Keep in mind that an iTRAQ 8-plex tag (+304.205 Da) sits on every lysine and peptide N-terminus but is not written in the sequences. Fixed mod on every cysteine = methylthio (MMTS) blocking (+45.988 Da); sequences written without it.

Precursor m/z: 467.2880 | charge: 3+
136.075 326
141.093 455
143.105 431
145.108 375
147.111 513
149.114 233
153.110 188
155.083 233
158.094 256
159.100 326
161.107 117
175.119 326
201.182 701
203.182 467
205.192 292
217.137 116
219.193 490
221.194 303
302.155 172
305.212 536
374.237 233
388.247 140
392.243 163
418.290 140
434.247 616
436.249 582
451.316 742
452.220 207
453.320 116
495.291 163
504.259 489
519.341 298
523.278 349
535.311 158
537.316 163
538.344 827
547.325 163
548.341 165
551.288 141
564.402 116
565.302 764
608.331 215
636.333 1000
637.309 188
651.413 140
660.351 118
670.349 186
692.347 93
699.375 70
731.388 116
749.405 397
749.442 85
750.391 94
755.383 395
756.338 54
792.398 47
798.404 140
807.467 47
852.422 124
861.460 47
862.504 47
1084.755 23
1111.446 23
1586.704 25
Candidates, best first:
1. MEALISK, 0.98
PTMs: only the fixed ones | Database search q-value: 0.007 | Taxon: Homo sapiens | Measured neutral mass: 1398.842 Da | Order taken from the database: none
Annotated peaks: 305.212 -> tag ion | 436.249 -> b1 | 451.316 -> y1 | 538.344 -> y2 | 565.302 -> b2 | 608.331 -> a3 | 636.333 -> b3 | 749.405 -> b4 | 862.504 -> b5

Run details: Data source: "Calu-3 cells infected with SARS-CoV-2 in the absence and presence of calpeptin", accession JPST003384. Organism(s): Homo sapiens. Recorded for this sample: strain: Calu-3; material: cells. Digested with trypsin. MS/MS acquired on TripleTOF 5600.